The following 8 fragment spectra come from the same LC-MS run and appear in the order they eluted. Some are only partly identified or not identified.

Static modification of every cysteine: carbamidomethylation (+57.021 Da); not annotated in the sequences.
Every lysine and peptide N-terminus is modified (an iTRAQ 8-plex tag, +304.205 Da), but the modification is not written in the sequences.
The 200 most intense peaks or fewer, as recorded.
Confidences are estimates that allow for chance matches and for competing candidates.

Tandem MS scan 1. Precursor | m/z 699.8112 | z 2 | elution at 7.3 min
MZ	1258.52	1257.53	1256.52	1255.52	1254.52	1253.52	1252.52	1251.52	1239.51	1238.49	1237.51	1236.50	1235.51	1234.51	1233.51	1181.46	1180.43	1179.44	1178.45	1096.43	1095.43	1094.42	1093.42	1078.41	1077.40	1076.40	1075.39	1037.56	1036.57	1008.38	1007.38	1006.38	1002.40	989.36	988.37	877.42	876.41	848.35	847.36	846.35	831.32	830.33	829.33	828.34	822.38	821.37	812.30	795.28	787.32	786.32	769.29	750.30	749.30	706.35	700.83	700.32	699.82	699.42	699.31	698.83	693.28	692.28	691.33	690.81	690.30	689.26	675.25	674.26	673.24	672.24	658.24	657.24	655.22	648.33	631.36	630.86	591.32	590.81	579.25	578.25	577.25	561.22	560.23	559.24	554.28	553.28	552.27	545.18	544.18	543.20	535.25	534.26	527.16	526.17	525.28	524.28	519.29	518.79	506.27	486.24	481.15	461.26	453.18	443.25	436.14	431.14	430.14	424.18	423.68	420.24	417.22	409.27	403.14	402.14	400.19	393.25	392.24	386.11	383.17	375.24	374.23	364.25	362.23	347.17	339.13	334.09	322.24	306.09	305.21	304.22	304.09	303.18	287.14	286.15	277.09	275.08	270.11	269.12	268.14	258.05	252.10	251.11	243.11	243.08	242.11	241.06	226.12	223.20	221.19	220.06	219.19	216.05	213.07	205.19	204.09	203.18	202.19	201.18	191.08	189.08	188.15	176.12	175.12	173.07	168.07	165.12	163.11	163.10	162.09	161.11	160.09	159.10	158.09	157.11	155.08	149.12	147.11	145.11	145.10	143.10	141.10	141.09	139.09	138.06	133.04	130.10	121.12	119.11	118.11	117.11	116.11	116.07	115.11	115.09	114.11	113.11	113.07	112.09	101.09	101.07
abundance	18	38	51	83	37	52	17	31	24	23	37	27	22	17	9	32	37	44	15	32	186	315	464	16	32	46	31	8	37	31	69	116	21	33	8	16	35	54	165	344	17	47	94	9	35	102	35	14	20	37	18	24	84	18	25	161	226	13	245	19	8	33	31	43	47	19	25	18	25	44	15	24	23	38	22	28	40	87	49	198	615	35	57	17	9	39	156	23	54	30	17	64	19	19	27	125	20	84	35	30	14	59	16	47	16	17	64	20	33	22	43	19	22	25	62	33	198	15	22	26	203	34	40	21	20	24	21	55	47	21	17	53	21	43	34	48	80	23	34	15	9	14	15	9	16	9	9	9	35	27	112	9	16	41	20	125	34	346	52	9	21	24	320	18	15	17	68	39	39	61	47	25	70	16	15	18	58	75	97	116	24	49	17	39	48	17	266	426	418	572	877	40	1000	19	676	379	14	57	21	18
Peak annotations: 175.12 = y1; 303.18 = y2; 417.22 = y3; 577.25 = y4; 692.28 = y5; 749.30 = y6; 846.35 = y7; 423.68 = y7 2+; 1006.38 = y8; 392.24 = b1; 552.27 = b2; 706.35 = b4; 821.37 = b5; 157.11 = y1-H2O; 158.09 = y1-NH3; 286.15 = y2-NH3; 400.19 = y3-NH3; 559.24 = y4-H2O; 560.23 = y4-NH3; 674.26 = y5-H2O; 675.25 = y5-NH3; 828.34 = y7-H2O; 829.33 = y7-NH3; 988.37 = y8-H2O; 989.36 = y8-NH3; 534.26 = b2-H2O; 1078.41 = b7-NH3; 364.25 = a1; 524.28 = a2; 690.30 = p-H2O 2+; 699.31 = p 2+; 270.11 = int. PGD; 403.14 = int. CNQ; 430.14 = int. CPGD; 544.18 = int. PGDCN; 672.24 = int. PGDCNQ; 101.07 = imm(Q); 112.09 = imm(R-NH3); 133.04 = imm(C(cam)); 305.21 = whole tag; 113.11 = reporter ion; 114.11 = reporter ion; 115.11 = reporter ion; 116.11 = reporter ion; 117.11 = reporter ion; 118.11 = reporter ion; 119.11 = reporter ion; 121.12 = reporter ion; 176.12 = y1 isotope; 393.25 = b1 isotope; 424.18 = y7 2+ isotope; 431.14 = int. CPGD isotope; 525.28 = a2 isotope; 553.28 = b2 isotope; 554.28 = b2 2nd isotope; 578.25 = y4 isotope; 673.24 = int. PGDCNQ isotope; 693.28 = y5 isotope; 699.82 = p 2+ isotope; 750.30 = y6 isotope; 822.38 = b5 isotope; 830.33 = y7-NH3 isotope; 847.36 = y7 isotope; 848.35 = y7 2nd isotope; 1007.38 = y8 isotope; 1008.38 = y8 2nd isotope
First choice: SCPGDCNQR with an M+1 precursor
Reliability: 99%
PTMs: only the fixed ones
Calculated monoisotopic mass: 1396.6130 Da
Taxon: Homo sapiens

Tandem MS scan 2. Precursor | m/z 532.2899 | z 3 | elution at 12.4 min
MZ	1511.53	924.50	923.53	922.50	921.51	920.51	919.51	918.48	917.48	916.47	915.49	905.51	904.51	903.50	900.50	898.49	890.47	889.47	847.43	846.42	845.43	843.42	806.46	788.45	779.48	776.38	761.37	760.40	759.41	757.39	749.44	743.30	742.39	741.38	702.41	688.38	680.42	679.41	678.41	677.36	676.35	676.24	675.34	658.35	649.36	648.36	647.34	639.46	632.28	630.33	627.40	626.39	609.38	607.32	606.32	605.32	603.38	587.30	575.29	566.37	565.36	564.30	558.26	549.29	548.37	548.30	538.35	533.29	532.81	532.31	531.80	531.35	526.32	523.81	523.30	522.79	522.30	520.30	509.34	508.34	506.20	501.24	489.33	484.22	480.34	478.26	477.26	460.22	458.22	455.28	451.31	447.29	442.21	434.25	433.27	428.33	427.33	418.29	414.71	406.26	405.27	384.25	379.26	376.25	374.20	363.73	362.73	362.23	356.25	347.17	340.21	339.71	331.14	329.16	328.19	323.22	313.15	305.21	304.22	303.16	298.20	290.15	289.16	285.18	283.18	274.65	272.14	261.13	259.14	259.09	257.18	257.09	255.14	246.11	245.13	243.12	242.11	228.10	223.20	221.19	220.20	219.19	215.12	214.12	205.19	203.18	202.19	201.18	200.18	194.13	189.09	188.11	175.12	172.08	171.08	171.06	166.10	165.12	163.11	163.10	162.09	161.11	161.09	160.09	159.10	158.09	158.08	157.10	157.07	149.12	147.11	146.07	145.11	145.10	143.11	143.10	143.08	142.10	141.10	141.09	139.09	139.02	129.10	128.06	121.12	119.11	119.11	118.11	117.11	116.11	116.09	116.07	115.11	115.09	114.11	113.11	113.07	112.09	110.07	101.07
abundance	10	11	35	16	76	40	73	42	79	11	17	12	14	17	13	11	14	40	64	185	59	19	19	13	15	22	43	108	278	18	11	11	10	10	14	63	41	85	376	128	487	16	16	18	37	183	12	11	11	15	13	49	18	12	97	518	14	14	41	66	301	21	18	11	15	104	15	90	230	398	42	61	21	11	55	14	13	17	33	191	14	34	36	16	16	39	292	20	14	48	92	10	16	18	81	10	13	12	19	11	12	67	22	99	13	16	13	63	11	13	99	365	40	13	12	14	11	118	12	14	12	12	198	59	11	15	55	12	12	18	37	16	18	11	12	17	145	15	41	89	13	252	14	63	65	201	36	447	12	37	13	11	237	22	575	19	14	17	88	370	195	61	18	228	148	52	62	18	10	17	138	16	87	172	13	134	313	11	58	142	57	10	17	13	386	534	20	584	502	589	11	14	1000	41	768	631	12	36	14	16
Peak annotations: 451.31 = y1; 508.34 = y2; 565.36 = y3; 678.41 = y4; 339.71 = y4 2+; 749.44 = y5; 806.46 = y6; 919.51 = y7; 362.23 = b1; 477.26 = b2; 548.30 = b3; 605.32 = b4; 676.35 = b5; 846.42 = b7; 587.30 = b4-H2O; 658.35 = b5-H2O; 520.30 = a3; 648.36 = a5; 228.10 = int. P[Oxidation]GG; 242.11 = int. GAP[Oxidation]; 313.15 = int. AGAP[Oxidation]; 305.21 = whole tag; 113.11 = reporter ion; 114.11 = reporter ion; 115.11 = reporter ion; 116.11 = reporter ion; 117.11 = reporter ion; 118.11 = reporter ion; 119.11 = reporter ion; 119.11 = reporter ion; 121.12 = reporter ion; 243.12 = int. GAP[Oxidation] isotope; 340.21 = y4 2+ isotope; 478.26 = b2 isotope; 509.34 = y2 isotope; 566.37 = y3 isotope; 606.32 = b4 isotope; 607.32 = b4 2nd isotope; 649.36 = a5 isotope; 677.36 = b5 isotope; 679.41 = y4 isotope; 847.43 = b7 isotope; 920.51 = y7 isotope
First choice: GDAGAP[Oxidation]GAP[Oxidation]GGK
Reliability: 90%
PTMs: oxidation on P6 and oxidation on P9
Calculated monoisotopic mass: 1593.8572 Da
Error: -5.8 ppm
Taxon: Homo sapiens

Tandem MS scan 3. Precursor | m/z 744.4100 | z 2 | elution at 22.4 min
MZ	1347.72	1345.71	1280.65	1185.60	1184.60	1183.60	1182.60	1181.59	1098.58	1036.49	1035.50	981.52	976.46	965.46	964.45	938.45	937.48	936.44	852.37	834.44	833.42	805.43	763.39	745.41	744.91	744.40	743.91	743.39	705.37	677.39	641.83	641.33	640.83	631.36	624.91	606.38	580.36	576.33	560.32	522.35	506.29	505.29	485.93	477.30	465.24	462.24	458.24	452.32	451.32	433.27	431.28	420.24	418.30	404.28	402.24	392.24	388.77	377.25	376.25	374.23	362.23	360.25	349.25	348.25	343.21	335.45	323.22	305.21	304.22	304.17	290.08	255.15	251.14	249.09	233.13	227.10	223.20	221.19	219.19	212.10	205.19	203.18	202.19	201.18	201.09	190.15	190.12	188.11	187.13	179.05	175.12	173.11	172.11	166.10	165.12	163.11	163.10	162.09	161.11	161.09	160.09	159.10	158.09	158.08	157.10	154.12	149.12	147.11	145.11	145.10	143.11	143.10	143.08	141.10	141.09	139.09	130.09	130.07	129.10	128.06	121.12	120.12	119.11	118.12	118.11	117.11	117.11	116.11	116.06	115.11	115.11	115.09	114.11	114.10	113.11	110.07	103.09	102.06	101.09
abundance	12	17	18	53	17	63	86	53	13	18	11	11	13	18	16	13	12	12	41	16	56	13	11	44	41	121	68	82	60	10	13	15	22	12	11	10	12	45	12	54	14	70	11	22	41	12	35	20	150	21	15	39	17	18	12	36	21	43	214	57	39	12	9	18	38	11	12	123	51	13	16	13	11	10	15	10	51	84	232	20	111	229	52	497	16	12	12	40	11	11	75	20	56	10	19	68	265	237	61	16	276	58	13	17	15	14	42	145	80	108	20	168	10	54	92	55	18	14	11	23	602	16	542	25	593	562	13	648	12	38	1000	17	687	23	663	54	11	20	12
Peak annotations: 451.32 = y1; 522.35 = y2; 981.52 = y6; 376.25 = b1; 505.29 = b2; 576.33 = b3; 705.37 = b4; 833.42 = b5; 964.45 = b6; 1035.50 = b7; 348.25 = a1; 477.30 = a2; 805.43 = a5; 102.06 = imm(E); 305.21 = whole tag; 113.11 = reporter ion; 114.10 = reporter ion; 114.11 = reporter ion; 115.11 = reporter ion; 115.11 = reporter ion; 116.11 = reporter ion; 117.11 = reporter ion; 117.11 = reporter ion; 118.11 = reporter ion; 118.12 = reporter ion; 119.11 = reporter ion; 120.12 = reporter ion; 121.12 = reporter ion; 349.25 = a1 isotope; 377.25 = b1 isotope; 452.32 = y1 isotope; 965.46 = b6 isotope
First choice: AEAEQMAK with an M+2 precursor
Reliability: 85%
PTMs: only the fixed ones
Calculated monoisotopic mass: 1484.8118 Da
Taxon: Homo sapiens

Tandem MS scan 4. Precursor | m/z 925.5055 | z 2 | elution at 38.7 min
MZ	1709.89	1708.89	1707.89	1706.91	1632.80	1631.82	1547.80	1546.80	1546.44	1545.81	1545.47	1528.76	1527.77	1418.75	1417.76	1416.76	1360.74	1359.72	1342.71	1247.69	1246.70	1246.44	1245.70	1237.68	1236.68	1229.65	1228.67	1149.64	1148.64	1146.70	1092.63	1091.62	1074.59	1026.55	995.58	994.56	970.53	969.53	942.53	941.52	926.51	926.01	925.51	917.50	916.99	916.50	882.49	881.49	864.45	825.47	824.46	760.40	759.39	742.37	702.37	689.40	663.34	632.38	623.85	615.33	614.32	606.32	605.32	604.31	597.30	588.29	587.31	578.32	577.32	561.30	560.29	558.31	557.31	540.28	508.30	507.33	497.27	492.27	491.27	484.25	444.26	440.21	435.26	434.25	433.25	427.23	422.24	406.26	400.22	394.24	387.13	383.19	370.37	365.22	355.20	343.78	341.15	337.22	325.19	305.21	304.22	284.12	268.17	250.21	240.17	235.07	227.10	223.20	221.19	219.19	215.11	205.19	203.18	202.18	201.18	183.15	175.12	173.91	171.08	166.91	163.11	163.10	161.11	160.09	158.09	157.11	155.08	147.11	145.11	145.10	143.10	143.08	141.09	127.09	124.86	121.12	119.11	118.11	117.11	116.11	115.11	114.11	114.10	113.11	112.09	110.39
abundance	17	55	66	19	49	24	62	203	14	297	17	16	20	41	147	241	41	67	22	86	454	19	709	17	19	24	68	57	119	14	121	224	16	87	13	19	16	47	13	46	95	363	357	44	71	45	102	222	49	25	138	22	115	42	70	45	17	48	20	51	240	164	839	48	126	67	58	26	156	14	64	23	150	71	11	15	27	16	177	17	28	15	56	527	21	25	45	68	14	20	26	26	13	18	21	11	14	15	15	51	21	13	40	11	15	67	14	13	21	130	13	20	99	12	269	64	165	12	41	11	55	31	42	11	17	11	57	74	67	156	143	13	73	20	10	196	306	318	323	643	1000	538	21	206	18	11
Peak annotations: 175.12 = y1; 444.26 = y4; 557.31 = y5; 614.32 = y6; 824.46 = y8; 881.49 = y9; 994.56 = y10; 1091.62 = y11; 1148.64 = y12; 1245.70 = y13; 1359.72 = y14; 1416.76 = y15; 434.25 = b1; 491.27 = b2; 605.32 = b3; 702.37 = b4; 759.39 = b5; 969.53 = b7; 1026.55 = b8; 1236.68 = b10; 157.11 = y1-H2O; 158.09 = y1-NH3; 427.23 = y4-NH3; 540.28 = y5-NH3; 597.30 = y6-NH3; 864.45 = y9-NH3; 1074.59 = y11-NH3; 1228.67 = y13-NH3; 1342.71 = y14-NH3; 587.31 = b3-H2O; 588.29 = b3-NH3; 742.37 = b5-NH3; 406.26 = a1; 577.32 = a3; 916.50 = p-H2O 2+; 916.99 = p-NH3 2+; 925.51 = p 2+; 127.09 = int. PG-CO; 143.08 = int. GP[Oxidation]-CO; 155.08 = int. PG; 171.08 = int. GP[Oxidation]; 227.10 = int. P[Oxidation]P[Oxidation]; 268.17 = int. GPL; 284.12 = int. GP[Oxidation]P[Oxidation]; 325.19 = int. GPLG; 341.15 = int. GP[Oxidation]P[Oxidation]G; 365.22 = int. PGPL; 383.19 = int. P[Oxidation]P[Oxidation]GV; 422.24 = int. PGPLG; 112.09 = imm(R-NH3); 113.11 = reporter ion; 114.10 = reporter ion; 114.11 = reporter ion; 115.11 = reporter ion; 116.11 = reporter ion; 117.11 = reporter ion; 118.11 = reporter ion; 119.11 = reporter ion; 121.12 = reporter ion; 435.26 = b1 isotope; 492.27 = b2 isotope; 558.31 = y5 isotope; 578.32 = a3 isotope; 606.32 = b3 isotope; 615.33 = y6 isotope; 760.40 = b5 isotope; 825.47 = y8 isotope; 882.49 = y9 isotope; 917.50 = p-NH3 2+ isotope; 926.01 = p 2+ isotope; 926.51 = p 2+ 2nd isotope; 970.53 = b7 isotope; 1092.63 = y11 isotope; 1149.64 = y12 isotope; 1237.68 = b10 isotope; 1246.70 = y13 isotope; 1360.74 = y14 isotope; 1417.76 = y15 isotope; 1418.75 = y15 2nd isotope
First choice: EGNPGPLGPIGP[Oxidation]P[Oxidation]GVR
Reliability: 75%

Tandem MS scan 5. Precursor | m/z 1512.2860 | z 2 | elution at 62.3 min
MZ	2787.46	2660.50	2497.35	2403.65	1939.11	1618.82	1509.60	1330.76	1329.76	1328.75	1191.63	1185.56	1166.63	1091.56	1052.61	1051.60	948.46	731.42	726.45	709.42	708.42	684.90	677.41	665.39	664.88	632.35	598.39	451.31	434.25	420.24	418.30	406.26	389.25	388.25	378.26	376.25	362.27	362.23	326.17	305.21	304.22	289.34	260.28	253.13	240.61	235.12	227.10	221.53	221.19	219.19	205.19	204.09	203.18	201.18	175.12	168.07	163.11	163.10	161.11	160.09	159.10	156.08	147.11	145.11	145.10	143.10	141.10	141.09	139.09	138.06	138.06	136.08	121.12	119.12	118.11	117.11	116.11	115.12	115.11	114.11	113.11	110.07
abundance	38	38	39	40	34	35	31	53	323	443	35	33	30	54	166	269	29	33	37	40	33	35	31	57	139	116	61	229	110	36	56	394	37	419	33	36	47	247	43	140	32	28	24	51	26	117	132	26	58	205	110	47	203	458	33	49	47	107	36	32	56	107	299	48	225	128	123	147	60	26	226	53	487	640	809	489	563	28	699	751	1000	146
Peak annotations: 451.31 = y1; 598.39 = y2; 1051.60 = y6; 1166.63 = y7; 1618.82 = y11; 406.26 = b1; 632.35 = b3; 731.42 = b4; 1091.56 = b7; 709.42 = y3-NH3; 378.26 = a1; 326.17 = int. PEV; 110.07 = imm(H); 113.11 = reporter ion; 114.11 = reporter ion; 115.11 = reporter ion; 115.12 = reporter ion; 116.11 = reporter ion; 117.11 = reporter ion; 118.11 = reporter ion; 119.12 = reporter ion; 121.12 = reporter ion; 1052.61 = y6 isotope
First choice: TPEVTCVVVDVSHEDPEVQFK with an M+1 precursor
Reliability: 99%
PTMs: only the fixed ones
Calculated monoisotopic mass: 3021.5579 Da
Taxon: Homo sapiens

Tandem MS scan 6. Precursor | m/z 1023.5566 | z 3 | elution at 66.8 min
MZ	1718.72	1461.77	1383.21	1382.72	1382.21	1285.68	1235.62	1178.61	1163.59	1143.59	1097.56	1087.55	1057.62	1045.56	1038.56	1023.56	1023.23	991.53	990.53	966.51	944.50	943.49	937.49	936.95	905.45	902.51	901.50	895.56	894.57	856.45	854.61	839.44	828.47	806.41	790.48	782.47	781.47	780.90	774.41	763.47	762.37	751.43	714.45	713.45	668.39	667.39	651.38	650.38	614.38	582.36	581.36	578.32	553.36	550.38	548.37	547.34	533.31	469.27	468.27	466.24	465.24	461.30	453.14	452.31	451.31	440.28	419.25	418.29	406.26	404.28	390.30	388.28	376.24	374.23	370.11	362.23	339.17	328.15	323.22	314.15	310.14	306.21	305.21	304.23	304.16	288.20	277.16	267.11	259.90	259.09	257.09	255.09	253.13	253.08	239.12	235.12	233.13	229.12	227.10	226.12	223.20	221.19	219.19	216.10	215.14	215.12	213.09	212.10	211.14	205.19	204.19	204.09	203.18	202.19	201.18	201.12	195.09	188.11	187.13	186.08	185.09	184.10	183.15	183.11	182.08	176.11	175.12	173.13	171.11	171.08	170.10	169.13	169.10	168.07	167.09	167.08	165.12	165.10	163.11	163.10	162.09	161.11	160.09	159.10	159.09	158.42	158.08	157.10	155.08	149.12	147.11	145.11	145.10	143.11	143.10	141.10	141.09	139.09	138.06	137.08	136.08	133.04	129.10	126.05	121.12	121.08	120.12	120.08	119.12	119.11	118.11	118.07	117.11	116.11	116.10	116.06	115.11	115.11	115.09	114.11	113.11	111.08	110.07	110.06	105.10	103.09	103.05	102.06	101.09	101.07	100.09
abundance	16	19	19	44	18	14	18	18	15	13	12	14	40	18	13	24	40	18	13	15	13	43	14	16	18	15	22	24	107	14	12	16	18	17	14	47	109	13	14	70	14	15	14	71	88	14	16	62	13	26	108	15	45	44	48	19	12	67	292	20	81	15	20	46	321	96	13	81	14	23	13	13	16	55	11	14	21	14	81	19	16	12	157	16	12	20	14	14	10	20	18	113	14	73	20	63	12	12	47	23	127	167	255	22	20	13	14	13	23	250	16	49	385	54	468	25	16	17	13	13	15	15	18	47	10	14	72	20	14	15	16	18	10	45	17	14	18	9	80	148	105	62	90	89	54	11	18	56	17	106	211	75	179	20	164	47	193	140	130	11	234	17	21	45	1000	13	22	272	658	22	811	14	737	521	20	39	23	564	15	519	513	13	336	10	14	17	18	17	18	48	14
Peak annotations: 451.31 = y1; 550.38 = y2; 713.45 = y3; 828.47 = y4; 943.49 = y5; 468.27 = b1; 581.36 = b2; 668.39 = b3; 781.47 = b4; 894.57 = b5; 1057.62 = b6; 1178.61 = b15 2+; 650.38 = b3-H2O; 763.47 = b4-H2O; 440.28 = a1; 553.36 = a2; 102.06 = imm(E); 136.08 = imm(Y); 113.11 = reporter ion; 114.11 = reporter ion; 115.11 = reporter ion; 115.11 = reporter ion; 116.10 = reporter ion; 116.11 = reporter ion; 117.11 = reporter ion; 118.11 = reporter ion; 119.11 = reporter ion; 119.12 = reporter ion; 120.12 = reporter ion; 121.12 = reporter ion; 137.08 = imm(Y) isotope; 452.31 = y1 isotope; 469.27 = b1 isotope; 582.36 = b2 isotope; 651.38 = b3-H2O isotope; 782.47 = b4 isotope; 944.50 = y5 isotope
First choice: YISLIYTN[Deamidated]YEAGKDDYVK
Reliability: 80%
Other contenders: YISLIYTNYEAGKDDYVK with an M+1 precursor (10%)
The extra dalton could be deamidation or an isotope peak.
Taxon: Homo sapiens

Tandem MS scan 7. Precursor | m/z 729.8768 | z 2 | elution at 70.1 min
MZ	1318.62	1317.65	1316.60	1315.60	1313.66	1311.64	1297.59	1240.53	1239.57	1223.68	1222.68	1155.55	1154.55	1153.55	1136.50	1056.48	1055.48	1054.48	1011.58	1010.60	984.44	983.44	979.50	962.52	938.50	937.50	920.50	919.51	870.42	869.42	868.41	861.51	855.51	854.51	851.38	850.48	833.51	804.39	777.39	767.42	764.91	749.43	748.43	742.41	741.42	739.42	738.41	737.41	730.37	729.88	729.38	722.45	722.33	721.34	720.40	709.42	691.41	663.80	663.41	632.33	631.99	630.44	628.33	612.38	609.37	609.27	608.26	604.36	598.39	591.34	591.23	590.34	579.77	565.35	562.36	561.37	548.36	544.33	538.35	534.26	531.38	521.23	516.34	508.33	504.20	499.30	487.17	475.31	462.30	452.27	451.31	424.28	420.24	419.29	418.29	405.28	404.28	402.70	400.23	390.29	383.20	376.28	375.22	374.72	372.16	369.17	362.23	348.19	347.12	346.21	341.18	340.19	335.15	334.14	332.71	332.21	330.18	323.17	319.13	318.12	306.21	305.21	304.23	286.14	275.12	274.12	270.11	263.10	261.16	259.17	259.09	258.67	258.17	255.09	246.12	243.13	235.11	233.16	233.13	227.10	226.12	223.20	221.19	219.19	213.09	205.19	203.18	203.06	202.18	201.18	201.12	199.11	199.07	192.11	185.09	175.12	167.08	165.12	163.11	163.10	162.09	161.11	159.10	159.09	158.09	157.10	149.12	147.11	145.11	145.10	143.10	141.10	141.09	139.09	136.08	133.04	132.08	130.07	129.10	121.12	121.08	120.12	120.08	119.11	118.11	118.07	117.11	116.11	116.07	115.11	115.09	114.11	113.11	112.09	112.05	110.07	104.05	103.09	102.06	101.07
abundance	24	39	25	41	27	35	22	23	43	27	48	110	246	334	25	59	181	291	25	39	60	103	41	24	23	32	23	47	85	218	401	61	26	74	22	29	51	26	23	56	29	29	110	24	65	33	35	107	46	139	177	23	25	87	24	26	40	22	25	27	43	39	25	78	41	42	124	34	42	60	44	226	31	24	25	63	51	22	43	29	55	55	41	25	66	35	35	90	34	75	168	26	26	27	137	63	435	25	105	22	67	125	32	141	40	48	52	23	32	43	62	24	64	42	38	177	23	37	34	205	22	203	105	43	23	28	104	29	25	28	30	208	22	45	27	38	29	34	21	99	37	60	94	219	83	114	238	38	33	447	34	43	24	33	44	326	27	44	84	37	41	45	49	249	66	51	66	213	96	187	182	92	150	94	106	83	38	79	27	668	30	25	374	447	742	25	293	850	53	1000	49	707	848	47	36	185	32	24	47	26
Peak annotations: 175.12 = y1; 335.15 = y2; 521.23 = y3; 608.26 = y4; 721.34 = y5; 868.41 = y6; 983.44 = y7; 1054.48 = y8; 404.28 = b1; 475.31 = b2; 590.34 = b3; 737.41 = b4; 850.48 = b5; 158.09 = y1-NH3; 318.12 = y2-NH3; 504.20 = y3-NH3; 591.23 = y4-NH3; 851.38 = y6-NH3; 919.51 = b6-H2O; 376.28 = a1; 562.36 = a3; 709.42 = a4; 729.38 = p 2+; 330.18 = int. FLS-H2O; 334.14 = int. ADF; 348.19 = int. FLS; 112.09 = imm(R-NH3); 133.04 = imm(C(cam)); 159.09 = imm(W); 113.11 = reporter ion; 114.11 = reporter ion; 115.11 = reporter ion; 116.11 = reporter ion; 117.11 = reporter ion; 118.11 = reporter ion; 119.11 = reporter ion; 120.12 = reporter ion; 121.12 = reporter ion; 319.13 = y2-NH3 isotope; 405.28 = b1 isotope; 729.88 = p 2+ isotope; 738.41 = b4 isotope; 739.42 = b4 2nd isotope; 869.42 = y6 isotope; 870.42 = y6 2nd isotope; 984.44 = y7 isotope; 1055.48 = y8 isotope; 1056.48 = y8 2nd isotope
First choice: VADFLSWCR with an M+1 precursor
Reliability: 99%
PTMs: only the fixed ones
Calculated monoisotopic mass: 1456.7440 Da
Taxon: Homo sapiens

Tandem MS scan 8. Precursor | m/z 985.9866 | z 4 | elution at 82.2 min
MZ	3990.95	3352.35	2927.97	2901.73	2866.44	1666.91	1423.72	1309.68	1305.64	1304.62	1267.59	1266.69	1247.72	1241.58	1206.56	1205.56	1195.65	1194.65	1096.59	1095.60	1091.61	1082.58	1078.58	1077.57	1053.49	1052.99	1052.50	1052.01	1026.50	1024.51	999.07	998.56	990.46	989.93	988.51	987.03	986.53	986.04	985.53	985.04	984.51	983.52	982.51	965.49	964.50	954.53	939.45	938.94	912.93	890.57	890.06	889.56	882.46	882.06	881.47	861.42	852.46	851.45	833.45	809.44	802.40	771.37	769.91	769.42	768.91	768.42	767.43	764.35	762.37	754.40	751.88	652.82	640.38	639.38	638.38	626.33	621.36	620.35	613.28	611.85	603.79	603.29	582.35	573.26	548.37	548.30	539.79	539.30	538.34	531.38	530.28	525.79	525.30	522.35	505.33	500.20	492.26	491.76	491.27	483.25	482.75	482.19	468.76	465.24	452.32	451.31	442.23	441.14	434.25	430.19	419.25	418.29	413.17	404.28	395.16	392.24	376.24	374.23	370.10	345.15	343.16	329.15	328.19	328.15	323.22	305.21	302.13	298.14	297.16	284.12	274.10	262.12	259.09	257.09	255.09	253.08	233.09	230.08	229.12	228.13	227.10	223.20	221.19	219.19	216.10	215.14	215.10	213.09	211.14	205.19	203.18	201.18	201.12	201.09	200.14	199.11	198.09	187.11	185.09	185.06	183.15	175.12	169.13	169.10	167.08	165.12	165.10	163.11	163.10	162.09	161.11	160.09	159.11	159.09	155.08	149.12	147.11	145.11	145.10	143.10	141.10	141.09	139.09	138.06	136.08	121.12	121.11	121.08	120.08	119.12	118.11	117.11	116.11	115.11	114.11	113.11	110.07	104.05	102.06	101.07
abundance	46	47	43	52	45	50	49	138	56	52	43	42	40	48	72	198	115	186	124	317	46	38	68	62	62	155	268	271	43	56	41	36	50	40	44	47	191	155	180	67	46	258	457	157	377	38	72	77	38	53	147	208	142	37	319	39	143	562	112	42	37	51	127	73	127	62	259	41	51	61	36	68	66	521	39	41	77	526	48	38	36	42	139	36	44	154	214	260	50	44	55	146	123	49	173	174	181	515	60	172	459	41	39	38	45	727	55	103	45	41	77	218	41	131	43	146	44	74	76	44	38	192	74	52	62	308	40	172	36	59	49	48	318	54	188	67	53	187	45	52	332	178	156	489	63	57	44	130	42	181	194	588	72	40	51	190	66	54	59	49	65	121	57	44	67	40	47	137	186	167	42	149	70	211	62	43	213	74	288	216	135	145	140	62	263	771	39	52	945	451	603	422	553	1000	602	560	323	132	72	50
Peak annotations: 451.31 = y1; 582.35 = y2; 639.38 = y3; 754.40 = y4; 851.45 = y5; 988.51 = y6; 1205.56 = y8; 603.29 = y8 2+; 1304.62 = y9; 652.82 = y9 2+; 802.40 = y11 2+; 938.94 = y14 2+; 1052.01 = y16 2+; 392.24 = b1; 505.33 = b2; 620.35 = b3; 767.43 = b4; 881.47 = b5; 982.51 = b6; 1095.60 = b7; 1194.65 = b8; 1309.68 = b9; 1423.72 = b10; 964.50 = b6-H2O; 965.49 = b6-NH3; 1077.57 = b7-H2O; 1078.58 = b7-NH3; 284.12 = int. SVD-H2O; 302.13 = int. SVD; 328.19 = int. LVD; 329.15 = int. VDN; 442.23 = int. LVDN; 500.20 = int. PETGD; 613.28 = int. PETGDL; 102.06 = imm(E); 104.05 = imm(M); 110.07 = imm(H); 159.09 = imm(W); 305.21 = whole tag; 113.11 = reporter ion; 114.11 = reporter ion; 115.11 = reporter ion; 116.11 = reporter ion; 117.11 = reporter ion; 118.11 = reporter ion; 119.12 = reporter ion; 121.11 = reporter ion; 121.12 = reporter ion; 452.32 = y1 isotope; 603.79 = y8 2+ isotope; 621.36 = b3 isotope; 640.38 = y3 isotope; 852.46 = y5 isotope; 882.46 = b5 isotope; 983.52 = b6 isotope; 984.51 = b6 2nd isotope; 1195.65 = b8 isotope; 1206.56 = y8 isotope
First choice: SLDFNTLVDNISVDPETGDLWVGCHPN[Deamidated]GMK with an M+1 precursor
Reliability: 90%
PTMs: deamidation on N27
Calculated monoisotopic mass: 3938.9280 Da
Taxon: Homo sapiens

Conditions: The specimen is from Homo sapiens. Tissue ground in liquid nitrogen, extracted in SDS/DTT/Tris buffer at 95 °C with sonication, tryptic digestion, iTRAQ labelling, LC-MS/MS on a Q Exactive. Conditions of this sample: material: uterosacral ligament connective tissue. The proteins had been digested by trypsin. The peptides were measured on Q Exactive.